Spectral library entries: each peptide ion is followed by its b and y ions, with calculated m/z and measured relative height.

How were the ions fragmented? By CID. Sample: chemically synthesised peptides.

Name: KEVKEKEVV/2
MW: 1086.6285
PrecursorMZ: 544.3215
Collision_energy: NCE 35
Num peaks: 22
217.155 11 y2
243.158 1 b4^2
258.145 8 b2
302.171 1 y5^2
346.197 1 y3
357.213 8 b3
366.219 1 y6^2
371.727 2 b6^2
415.753 3 y7^2
436.248 9 b7^2
474.292 9 y4
480.274 13 y8^2
485.308 100 b4
485.782 100 b8^2
603.335 8 y5
614.351 9 b5
731.430 13 y6
742.446 10 b6
830.498 26 y7
871.488 14 b7
959.541 25 y8
970.557 2 b8

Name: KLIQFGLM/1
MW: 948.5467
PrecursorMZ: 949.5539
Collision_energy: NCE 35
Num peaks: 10
320.164 1 y3
355.270 4 b3
467.232 6 y4
483.329 6 b4
595.291 11 y5
630.397 18 b5
687.419 14 b6
708.375 7 y6
800.503 100 b7
821.459 2 y7

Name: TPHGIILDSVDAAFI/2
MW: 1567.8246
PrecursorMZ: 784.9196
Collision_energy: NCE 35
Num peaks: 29
279.170 17 y2
336.167 1 b3
350.207 3 y3
393.188 1 b4
421.245 2 y4
424.237 1 b8^2
506.272 4 b5
517.287 1 b10^2
536.271 3 y5
574.801 4 b11^2
610.320 13 b12^2
619.356 8 b6
635.340 6 y6
645.838 74 b13^2
719.372 100 b14^2
722.372 3 y7
732.440 7 b7
734.396 1 y14^2
837.399 3 y8
847.467 13 b8
934.499 3 b9
950.483 5 y9
1033.568 10 b10
1063.567 2 y10
1148.595 8 b11
1219.632 15 b12
1233.672 1 y12
1290.669 56 b13
1437.737 1 b14

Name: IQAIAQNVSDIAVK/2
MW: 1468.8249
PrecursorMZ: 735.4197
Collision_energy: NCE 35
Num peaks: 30
242.150 14 b2
246.181 3 y2
313.187 31 b3
317.218 11 y3
366.219 1 y7^2
423.240 1 y8^2
426.271 14 b4
430.302 7 y4
487.269 1 y9^2
497.308 9 b5
522.788 2 y10^2
545.329 8 y5
579.330 1 y11^2
614.848 10 y12^2
625.367 9 b6
632.361 25 y6
678.878 8 y13^2
731.430 1 y7
739.410 1 b7
838.478 12 b8
845.473 34 y8
925.510 3 b9
973.531 41 y9
1040.537 8 b10
1044.568 100 y10
1153.621 19 b11
1157.652 30 y11
1224.658 8 b12
1228.690 65 y12
1323.727 18 b13

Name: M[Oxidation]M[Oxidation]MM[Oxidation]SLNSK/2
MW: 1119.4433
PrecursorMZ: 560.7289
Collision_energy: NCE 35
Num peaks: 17
231.140 4 y4^2
234.145 20 y2
295.078 11 b2
348.173 27 y6^2
348.188 27 y3
426.119 15 b3
461.272 26 y4
487.211 17 y8^2
548.304 100 y5
573.154 14 b4
660.186 9 b5
695.339 33 y6
773.270 19 b6
826.380 21 y7
887.313 17 b7
973.415 17 y8
974.345 19 b8